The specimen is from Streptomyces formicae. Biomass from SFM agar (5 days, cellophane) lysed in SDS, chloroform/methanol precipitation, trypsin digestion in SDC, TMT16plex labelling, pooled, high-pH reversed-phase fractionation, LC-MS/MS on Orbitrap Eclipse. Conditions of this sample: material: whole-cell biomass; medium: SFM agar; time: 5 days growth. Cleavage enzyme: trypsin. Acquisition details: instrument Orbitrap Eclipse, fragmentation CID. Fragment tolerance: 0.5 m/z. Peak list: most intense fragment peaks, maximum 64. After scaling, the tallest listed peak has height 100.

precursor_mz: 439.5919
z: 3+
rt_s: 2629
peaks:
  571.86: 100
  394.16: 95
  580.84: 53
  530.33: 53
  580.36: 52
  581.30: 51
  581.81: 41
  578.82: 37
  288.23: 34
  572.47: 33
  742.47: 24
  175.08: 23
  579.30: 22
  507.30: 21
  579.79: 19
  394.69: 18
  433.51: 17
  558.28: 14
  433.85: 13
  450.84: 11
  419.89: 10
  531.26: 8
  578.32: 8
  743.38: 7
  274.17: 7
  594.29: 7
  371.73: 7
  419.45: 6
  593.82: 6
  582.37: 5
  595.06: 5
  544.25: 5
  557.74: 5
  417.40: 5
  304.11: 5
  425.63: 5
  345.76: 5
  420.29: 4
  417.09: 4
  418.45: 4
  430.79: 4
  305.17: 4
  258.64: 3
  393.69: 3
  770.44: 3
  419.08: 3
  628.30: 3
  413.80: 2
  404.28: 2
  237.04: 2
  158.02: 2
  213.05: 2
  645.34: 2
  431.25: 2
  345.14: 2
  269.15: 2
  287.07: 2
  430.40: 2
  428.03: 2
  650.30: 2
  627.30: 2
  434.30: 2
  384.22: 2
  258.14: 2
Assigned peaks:
  175.08 y1 +R
  304.11 y2 +E
  530.33 y4 +LI
  645.34 y5 +D
  742.47 y6 +P
  371.73 y6^2+
  419.45 b1 +(+304.21)-N
  288.23 b2^2+ +R
  394.16 b4^2+ +PD
  450.84 b5^2+ +L
  507.30 b6^2+ +I
  571.86 b7^2+ +E
  558.28 b2-NH3
  433.85 parent-H2O^3+
  531.26 y4 isotope
  743.38 y6 isotope
Peptide: (+304.21)-NRPDLIER (confidence 0.99)
Modified residues: a TMTpro tag on the N-terminus | Chemical formula: C50[13C]7H98N16[15N]2O17 | Error: +0.4 ppm | Share of listed intensity explained: 47% | Bonds covered: 7 of 7 | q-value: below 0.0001